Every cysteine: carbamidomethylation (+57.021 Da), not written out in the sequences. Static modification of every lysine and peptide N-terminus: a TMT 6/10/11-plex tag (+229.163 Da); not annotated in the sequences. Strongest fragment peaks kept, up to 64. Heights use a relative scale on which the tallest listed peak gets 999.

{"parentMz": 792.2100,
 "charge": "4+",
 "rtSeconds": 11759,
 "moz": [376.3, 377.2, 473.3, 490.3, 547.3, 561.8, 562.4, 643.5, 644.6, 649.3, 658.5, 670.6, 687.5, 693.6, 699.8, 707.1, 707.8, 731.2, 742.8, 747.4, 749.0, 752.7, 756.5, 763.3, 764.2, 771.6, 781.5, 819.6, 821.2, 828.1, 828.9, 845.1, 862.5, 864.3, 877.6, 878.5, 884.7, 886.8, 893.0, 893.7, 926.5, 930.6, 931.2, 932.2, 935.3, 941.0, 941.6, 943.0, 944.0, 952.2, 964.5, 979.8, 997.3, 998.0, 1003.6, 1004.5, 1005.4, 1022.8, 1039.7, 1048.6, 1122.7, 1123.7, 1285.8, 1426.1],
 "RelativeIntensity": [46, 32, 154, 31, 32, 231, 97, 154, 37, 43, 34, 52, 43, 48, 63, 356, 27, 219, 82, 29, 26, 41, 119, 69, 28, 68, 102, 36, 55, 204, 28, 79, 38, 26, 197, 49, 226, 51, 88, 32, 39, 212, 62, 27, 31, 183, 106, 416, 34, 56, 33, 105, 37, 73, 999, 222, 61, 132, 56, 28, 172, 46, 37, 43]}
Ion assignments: y1 376.3; b2 490.3; b3 547.3; y5 2+ 561.8; y6 2+ 643.5; b7 2+ 649.3; b8 2+ 707.1; y12 3+ 742.8; y8 2+ 756.5; b9 2+ 763.3; y9 2+ 821.2; b10 2+ 828.1; y3 862.5; y10 2+ 877.6; b11 2+ 884.7; y16 3+ 893.0; y17 3+ 930.6; y11 2+ 935.3; b12 2+ 941.0; b13 2+ 1022.8; y5 1122.7; y5 isotope 1123.7; y6 1285.8
Peptide: FLGYTEKDIELLYPYKEK
How sure: secure
Elemental formula: C140[13C]16H241N25[15N]4O39
Theoretical neutral mass: 3164.8185 Da
Mass error: -2.4 ppm
Explained intensity: 42%
Bonds covered: 13 of 17
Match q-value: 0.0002
Protein: Epoxide hydrolase 1 (Ephx1, P07687)
Location: 271-288
Organism: Rattus norvegicus
Neutral mass: 3164.811 Da
Order taken from the database: Y4-E6, P14-Y15, K16-E17

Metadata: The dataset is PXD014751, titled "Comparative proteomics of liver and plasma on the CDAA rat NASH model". Sample species: Rattus norvegicus. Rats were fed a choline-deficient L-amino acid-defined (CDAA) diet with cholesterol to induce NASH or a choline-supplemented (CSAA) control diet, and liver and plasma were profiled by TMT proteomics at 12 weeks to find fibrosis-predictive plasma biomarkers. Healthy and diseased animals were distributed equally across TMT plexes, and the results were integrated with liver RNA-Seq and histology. Sample details: strain: Han Wistar (RjHan:WI); time: 12 weeks on diet; diet: CDAA and CSAA animals mixed in one TMT plex. The protease used was trypsin. Spectra from Orbitrap Fusion Lumos, fragmentation method CID. Fragment m/z values are accurate only to about 0.5.